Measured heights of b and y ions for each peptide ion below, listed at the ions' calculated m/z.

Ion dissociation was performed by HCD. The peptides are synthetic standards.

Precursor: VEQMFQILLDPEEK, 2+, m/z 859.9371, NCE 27
147.113	4	y1
229.118	16	b2
276.155	9	y2
357.177	53	b3
405.198	2	y3
488.217	12	b4
502.251	100	y4
617.278	47	y5
635.286	13	b5
730.362	35	y6
745.882	6	y12++
763.344	12	b6
843.446	58	y7
876.428	18	b7
956.530	36	y8
989.512	13	b8
1084.589	33	y9
1102.597	5	b9
1217.623	3	b10
1231.657	42	y10
1362.697	20	y11
1490.756	7	y12

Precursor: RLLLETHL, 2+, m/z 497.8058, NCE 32
132.102	2	y1
269.161	37	y2
270.192	2	b2
313.205	1	b5++
370.208	13	y3
383.277	4	b3
432.259	24	b7++
496.361	11	b4
499.251	3	y4
625.403	58	b5
725.419	7	y6
726.451	100	b6
838.503	2	y7
863.510	5	b7

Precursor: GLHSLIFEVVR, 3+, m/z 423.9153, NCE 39
175.119	94	y1
274.187	47	y2
308.172	40	b3
373.256	100	y3
395.204	47	b4
502.298	95	y4
508.288	32	b5
621.372	12	b6
649.367	62	y5
768.440	2	b7

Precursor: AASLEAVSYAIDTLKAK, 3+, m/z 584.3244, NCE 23
143.081	20	b2
218.150	1	y2
230.114	7	b3
343.198	2	b4
430.266	1	y8++
472.240	2	b5
511.798	1	y9++
555.314	8	y10++
560.377	3	y5
604.848	8	y11++
640.366	21	y12++
675.404	4	y6
704.888	51	y13++
761.430	22	y14++
788.488	3	y7
804.946	100	y15++
840.464	11	y16++
859.525	3	y8
1022.588	1	y9
1109.620	5	y10
1208.688	1	y11

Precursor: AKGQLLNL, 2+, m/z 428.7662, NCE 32
132.102	93	y1
200.139	43	b2
246.145	48	y2
249.655	4	b5++
385.219	38	b4
498.303	100	b5
611.388	38	b6
725.430	34	b7

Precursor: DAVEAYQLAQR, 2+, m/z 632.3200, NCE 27
175.119	11	y1
187.071	42	b2
286.140	42	b3
303.178	15	y2
374.215	26	y3
389.714	2	y6++
415.182	18	b4
486.219	15	b5
487.299	27	y4
489.754	2	y8++
539.288	10	y9++
615.357	33	y5
649.283	5	b6
777.341	3	b7
778.421	73	y6
849.458	77	y7
890.425	5	b8
961.463	8	b9
978.500	100	y8
1077.569	9	y9
1148.606	2	y10

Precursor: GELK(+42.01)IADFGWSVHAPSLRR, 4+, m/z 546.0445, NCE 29
175.119	7	y1
187.071	22	b2
279.500	2	y7+++
300.155	18	b3
314.698	2	y5++
341.533	3	y9+++
350.217	8	y6++
403.560	3	y10+++
418.746	17	y7++
422.567	7	y11+++
468.280	16	y8++
470.261	18	b4
471.590	19	y12+++
509.932	5	y13+++
511.796	58	y9++
533.611	15	y14+++
571.306	16	y15+++
583.345	9	b5
604.836	32	y10++
628.008	18	y16+++
633.347	72	y11++
665.702	8	y17+++
706.881	64	y12++
764.394	69	y13++
799.913	100	y14++
856.455	31	y15++

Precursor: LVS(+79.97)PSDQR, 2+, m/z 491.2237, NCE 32
175.119	7	y1
213.160	25	b2
301.648	11	y5++
303.178	82	y2
380.158	20	b3
418.204	7	y3
434.682	2	y7++
505.237	19	y4
602.289	100	y5
769.288	24	y6
868.356	2	y7

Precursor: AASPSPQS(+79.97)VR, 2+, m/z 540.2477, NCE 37
143.081	96	b2
175.119	75	y1
230.114	36	b3
274.187	56	y2
333.652	100	y5++
377.168	13	y6++
425.695	44	y7++
441.186	11	y3
469.211	13	y8++
569.244	8	y4
666.297	99	y5
850.382	35	y7